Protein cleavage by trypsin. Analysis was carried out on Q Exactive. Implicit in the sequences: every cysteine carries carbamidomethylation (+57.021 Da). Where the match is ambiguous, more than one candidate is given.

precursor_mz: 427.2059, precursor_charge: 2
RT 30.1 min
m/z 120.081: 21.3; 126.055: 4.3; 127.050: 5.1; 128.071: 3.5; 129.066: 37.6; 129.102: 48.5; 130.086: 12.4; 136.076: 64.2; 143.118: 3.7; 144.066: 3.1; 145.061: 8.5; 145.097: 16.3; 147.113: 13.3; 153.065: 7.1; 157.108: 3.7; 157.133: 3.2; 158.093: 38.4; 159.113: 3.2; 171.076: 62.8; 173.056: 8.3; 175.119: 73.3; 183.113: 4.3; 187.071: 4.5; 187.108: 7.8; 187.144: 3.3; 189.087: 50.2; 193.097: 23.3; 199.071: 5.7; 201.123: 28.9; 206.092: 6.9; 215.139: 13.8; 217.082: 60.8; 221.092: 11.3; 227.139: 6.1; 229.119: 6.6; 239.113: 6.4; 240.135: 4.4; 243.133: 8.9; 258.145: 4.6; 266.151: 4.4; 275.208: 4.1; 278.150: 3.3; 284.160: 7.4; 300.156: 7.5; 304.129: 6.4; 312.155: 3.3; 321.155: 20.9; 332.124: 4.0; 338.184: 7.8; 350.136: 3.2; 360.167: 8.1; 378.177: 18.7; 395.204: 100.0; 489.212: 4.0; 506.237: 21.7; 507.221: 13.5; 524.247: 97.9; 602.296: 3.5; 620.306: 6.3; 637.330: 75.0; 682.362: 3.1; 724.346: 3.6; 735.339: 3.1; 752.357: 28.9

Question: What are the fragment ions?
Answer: 175.119 [y1+], 338.184 [y2+], 395.204 [y3+], 524.247 [y4+], 637.330 [y5+], 752.357 [y6+], 217.082 [b2+], 157.108 [y1-H2O+], 158.093 [y1-NH3+], 321.155 [y2-NH3+], 378.177 [y3-NH3+], 506.237 [y4-H2O+], 507.221 [y4-NH3+], 620.306 [y5-NH3+], 199.071 [b2-H2O+], 312.155 [b3-H2O+], 189.087 [a2+], 187.071 [internal-EG], 193.097 [internal-GY-CO], 201.123 [internal-DI-CO], 215.139 [internal-IE-CO], 221.092 [internal-GY], 229.119 [internal-DI], 243.133 [internal-IE], 300.156 [internal-IEG], 332.124 [internal-EGY-H2O], 350.136 [internal-EGY], 136.076 [imm(Y)]

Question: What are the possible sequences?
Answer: TDIEGYR
Chance of being right: 99%
Competing matches: none found

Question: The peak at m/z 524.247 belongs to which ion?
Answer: The ion y4+ accounts for m/z 524.247: the last 4 residues (EGYR), charge 1+.

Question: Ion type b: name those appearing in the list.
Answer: b2.

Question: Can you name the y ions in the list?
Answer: y1, y2, y3, y4, y5 and y6.